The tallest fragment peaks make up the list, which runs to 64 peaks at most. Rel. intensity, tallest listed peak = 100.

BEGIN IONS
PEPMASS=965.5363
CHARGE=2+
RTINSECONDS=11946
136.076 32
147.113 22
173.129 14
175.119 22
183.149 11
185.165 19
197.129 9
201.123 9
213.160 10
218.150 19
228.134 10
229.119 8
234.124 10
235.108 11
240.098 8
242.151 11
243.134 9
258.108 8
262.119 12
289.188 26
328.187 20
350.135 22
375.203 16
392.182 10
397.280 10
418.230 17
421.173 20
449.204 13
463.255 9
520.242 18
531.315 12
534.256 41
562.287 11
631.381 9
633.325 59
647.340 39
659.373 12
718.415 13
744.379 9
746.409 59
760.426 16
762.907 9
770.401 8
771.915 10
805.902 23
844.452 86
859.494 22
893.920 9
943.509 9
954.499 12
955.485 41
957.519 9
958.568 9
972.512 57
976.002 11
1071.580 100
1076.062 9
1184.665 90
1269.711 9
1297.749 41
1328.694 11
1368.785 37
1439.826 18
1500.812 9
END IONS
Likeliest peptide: VIDYAALLVQGQQLEAAK 99%
Modified residues: none | Elemental formula: C87H144N22O27 | Calculated mass: 1929.0571 Da | Error: +0.5 ppm | Explained intensity: 72% | Bonds covered: 15 of 17 | Precursor neutral mass: 1929.058 Da
Fragment matches: 136.076: immonium Y, 147.113: y1, 185.165: a2, 201.123: y2-NH3, 213.160: b2, 218.150: y2, 228.134: int(VQ), 229.119: int(ID), 235.108: int(YA), 242.151: int(QL), 243.134: int(LE), 289.188: y3, 328.187: b3, 350.135: int(DYA), 392.182: int(IDY), 397.280: int(ALLV), 418.230: y4, 421.173: int(DYAA), 531.315: y5, 562.287: b5, 633.325: b6, 659.373: y6, 718.415: a7, 746.409: b7, 770.401: y7-NH3, 844.452: y8, 859.494: b8, 954.499: y9-H2O, 955.485: y9-NH3, 958.568: b9, 972.512: y9, 1071.580: y10, 1184.665: y11, 1297.749: y12, 1368.785: y13, 1439.826: y14

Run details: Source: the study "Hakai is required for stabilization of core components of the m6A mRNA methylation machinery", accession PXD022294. Biological source: Drosophila melanogaster. Conditions of this sample: strain: S2R+; material: cells; genotype: control knockdown (lacZ dsRNA). Digestion protease: trypsin. The mass spectrometer used was Q Exactive Plus, with HCD as the fragmentation method.